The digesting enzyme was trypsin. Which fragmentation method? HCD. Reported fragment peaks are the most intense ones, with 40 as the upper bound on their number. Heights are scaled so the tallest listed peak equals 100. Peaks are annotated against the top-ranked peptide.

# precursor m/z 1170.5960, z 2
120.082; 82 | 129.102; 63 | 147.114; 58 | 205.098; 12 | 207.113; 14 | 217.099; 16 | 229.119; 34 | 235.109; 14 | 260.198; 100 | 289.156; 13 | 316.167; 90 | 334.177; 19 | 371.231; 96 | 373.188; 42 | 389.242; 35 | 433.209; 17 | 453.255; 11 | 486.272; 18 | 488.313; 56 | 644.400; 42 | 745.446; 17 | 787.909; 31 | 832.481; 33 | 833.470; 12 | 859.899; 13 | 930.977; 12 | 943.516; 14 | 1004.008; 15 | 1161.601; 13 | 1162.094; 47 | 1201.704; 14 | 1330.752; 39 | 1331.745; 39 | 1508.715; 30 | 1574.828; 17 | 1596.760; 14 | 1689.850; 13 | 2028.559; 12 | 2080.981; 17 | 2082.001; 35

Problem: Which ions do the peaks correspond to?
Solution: y1+ +K = 147.114, y2+ +L = 260.198, y3+ +E = 389.242, y4+ +V = 488.313, y6+ +GV = 644.400, y7+ +T = 745.446, y8+ +S = 832.481, y11+ +RNV = 1201.704, y12+ +E = 1330.752, y14+ +ED = 1574.828, y14++ = 787.909, y15+ +D = 1689.850, y18++ +FGI = 1004.008, b2+ +FS = 235.109, b3+ +V = 334.177, b13+ = 1508.715, b19+ = 2080.981, y1-H2O+ = 129.102, y3-H2O+ = 371.231, b2-H2O+ = 217.099, b3-H2O+ = 316.167, a2+ = 207.113, prec-H2O++ = 1161.601, prec-NH3++ = 1162.094, internal-FG = 205.098, internal-ID = 229.119, internal-FGID = 433.209, imm. F = 120.082, y12+ isotope = 1331.745, b19+ isotope = 2082.001

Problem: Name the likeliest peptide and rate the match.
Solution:
- FSVFGIDEDERNVSTGVVELK: very strong

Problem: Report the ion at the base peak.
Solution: The peak at m/z 260.198 is the ion y2+, which here means the last 2 residues (LK), charge 1+.

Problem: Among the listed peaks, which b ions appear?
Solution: b2, b3, b13 and b19.

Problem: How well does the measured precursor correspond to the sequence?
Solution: With a calculated m/z of 1170.5895, the error comes to +5.5 ppm.

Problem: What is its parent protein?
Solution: Synaptotagmin-12 (SYT12, Q8IV01), residues 237 to 257.